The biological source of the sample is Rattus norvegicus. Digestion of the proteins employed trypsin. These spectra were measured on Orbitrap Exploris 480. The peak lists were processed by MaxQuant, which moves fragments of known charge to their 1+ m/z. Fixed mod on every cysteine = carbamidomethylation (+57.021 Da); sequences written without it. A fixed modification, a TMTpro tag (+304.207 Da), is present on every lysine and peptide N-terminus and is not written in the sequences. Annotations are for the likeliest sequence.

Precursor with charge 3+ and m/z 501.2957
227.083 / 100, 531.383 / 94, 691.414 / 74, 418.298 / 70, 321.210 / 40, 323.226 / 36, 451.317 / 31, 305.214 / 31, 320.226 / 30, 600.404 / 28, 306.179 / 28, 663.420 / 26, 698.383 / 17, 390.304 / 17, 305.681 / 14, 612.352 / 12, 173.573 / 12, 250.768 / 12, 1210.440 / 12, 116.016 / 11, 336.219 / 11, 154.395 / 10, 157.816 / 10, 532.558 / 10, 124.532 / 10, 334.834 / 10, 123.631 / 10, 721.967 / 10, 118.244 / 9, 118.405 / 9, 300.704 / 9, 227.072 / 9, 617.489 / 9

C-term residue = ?
Residue: lysine (K).

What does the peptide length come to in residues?
Number of residues: 7.

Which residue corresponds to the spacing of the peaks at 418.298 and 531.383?
The gap comes to 113.085. The residue that fits is leucine or isoleucine (L/I), residue mass 113.084.

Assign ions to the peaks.
| m/z | ion |
|---|---|
| 451.317 | y1 |
| 306.179 | y2^2+ |
| 698.383 | y3 |
| 418.298 | b1 |
| 531.383 | b2 |
| 691.414 | b3 |
| 390.304 | a1 |
| 663.420 | a3 |
| 305.214 | tag ion |

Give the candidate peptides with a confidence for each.
ILCISCK - very high, 99%